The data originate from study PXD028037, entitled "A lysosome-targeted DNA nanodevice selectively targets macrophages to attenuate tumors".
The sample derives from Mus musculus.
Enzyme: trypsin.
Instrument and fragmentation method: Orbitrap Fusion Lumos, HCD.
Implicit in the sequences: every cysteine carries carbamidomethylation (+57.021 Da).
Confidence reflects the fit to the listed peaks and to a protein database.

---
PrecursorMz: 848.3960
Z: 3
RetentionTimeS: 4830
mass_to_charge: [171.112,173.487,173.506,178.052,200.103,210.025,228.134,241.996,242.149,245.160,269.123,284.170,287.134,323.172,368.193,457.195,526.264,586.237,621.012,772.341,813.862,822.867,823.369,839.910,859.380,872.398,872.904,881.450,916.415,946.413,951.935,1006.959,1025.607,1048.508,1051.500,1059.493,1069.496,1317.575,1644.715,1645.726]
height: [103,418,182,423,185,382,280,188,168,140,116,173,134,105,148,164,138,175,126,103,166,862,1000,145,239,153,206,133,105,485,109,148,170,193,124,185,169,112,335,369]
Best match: GGLQSAQASVPTEEELSSTEEEHK (90%)
Formula: C104H167N29O45
Theoretical neutral mass: 2542.1671 Da
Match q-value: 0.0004
Protein: Tyrosine-protein phosphatase non-receptor type 1 (Ptpn1, P35821)
Measured neutral mass: 2542.166 Da
Order not fixed by the main ion series: G1-L3, Q4-S9, P11-E13, T19-E22, H23-K24
Fragment matches: y2 at 284.170, y6 at 772.341, y7 at 859.380, y8 at 946.413, y9 at 1059.493, y11 at 1317.575, y14 at 1644.715, y14++ at 822.867, y15++ at 872.398, b3 at 228.134, y14-H2O++ at 813.862, y18-NH3++ at 1006.959, b10-H2O at 881.450, int. QSA-H2O at 269.123, int. QSA at 287.134, int. PTEE at 457.195, int. PTEEE at 586.237, y14++ iso1 at 823.369, y15++ iso1 at 872.904, y14 iso1 at 1645.726